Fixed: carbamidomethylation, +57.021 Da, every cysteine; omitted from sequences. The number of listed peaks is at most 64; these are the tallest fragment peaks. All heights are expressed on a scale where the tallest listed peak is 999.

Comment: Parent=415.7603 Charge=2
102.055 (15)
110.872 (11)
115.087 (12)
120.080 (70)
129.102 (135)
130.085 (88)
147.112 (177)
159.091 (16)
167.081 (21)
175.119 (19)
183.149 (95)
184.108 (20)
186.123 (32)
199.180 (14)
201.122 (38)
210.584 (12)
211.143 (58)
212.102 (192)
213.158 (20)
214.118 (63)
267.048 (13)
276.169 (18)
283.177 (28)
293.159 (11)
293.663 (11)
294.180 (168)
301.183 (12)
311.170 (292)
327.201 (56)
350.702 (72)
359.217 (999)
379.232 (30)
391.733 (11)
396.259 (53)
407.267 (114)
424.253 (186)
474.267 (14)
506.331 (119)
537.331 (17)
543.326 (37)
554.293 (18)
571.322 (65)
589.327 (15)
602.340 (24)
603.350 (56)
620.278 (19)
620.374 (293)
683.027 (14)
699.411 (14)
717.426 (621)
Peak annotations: immonium F (120.080), y1-H2O (129.102), y1-NH3 (130.085), y1 (147.112), a2 (183.149), internal PN-CO (184.108), internal NV-CO (186.123), b2 (211.143), internal PN (212.102), internal VL (213.158), internal NV (214.118), y2-H2O (276.169), y2 (294.180), internal PNV (311.170), internal NVL (327.201), y6-NH3++ (350.702), y6++ (359.217), a4 (396.259), y3 (407.267), b4 (424.253), internal NVLF (474.267), y4 (506.331), internal PNVLF (571.322), y5-NH3 (603.350), y5 (620.374), y6 (717.426)
Ranked matches:
#1 LPNVLFK	99%
Error: -0.2 ppm
Matched intensity: 90%
Backbone bonds with an ion: 6 of 6
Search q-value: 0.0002
Order not shown by the fragments: none

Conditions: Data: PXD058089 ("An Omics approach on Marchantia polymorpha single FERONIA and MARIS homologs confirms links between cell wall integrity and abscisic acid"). Source organism: Marchantia polymorpha. The sample: run type: fraction series; material: thallus with rhizoids; pooled conditions: Tak-1, Tak-2, Mpfer-1, Mpmri-1; extract: strong cation exchange fractionation; fraction: SCX fraction 8. The digestion used trypsin. Spectra were recorded on Q Exactive Plus using HCD fragmentation.